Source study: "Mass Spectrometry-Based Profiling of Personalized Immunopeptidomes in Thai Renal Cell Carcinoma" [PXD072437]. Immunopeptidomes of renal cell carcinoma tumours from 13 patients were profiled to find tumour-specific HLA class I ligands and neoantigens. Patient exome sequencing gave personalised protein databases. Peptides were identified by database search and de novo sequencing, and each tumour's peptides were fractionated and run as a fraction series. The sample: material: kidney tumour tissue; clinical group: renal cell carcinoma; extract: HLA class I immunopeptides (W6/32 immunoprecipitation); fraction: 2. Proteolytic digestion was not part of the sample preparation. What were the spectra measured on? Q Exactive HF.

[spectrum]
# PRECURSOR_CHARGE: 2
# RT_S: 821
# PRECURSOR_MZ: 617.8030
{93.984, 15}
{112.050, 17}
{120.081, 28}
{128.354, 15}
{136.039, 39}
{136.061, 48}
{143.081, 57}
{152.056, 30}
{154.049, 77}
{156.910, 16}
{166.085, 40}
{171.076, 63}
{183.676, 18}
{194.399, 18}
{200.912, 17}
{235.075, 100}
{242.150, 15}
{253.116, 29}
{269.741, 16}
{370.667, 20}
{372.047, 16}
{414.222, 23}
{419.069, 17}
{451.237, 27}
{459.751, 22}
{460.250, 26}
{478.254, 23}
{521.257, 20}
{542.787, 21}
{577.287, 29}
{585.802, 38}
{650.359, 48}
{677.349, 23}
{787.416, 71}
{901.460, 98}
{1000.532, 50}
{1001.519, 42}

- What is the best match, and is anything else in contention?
  SM(+15.99)VNHRLQSF (99%)

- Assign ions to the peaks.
  235.075 [b2]; 901.460 [y7]; 787.416 [y6]; 171.076 [b2-CH4SO]; 1000.532 [y8]; 650.359 [y5]; 166.085 [y1]; 585.802 [precursor-CH4SO²⁺]; 253.116 [y2]; 120.081 [F immonium]; 451.237 [y7²⁺]; 677.349 [b6-CH4SO]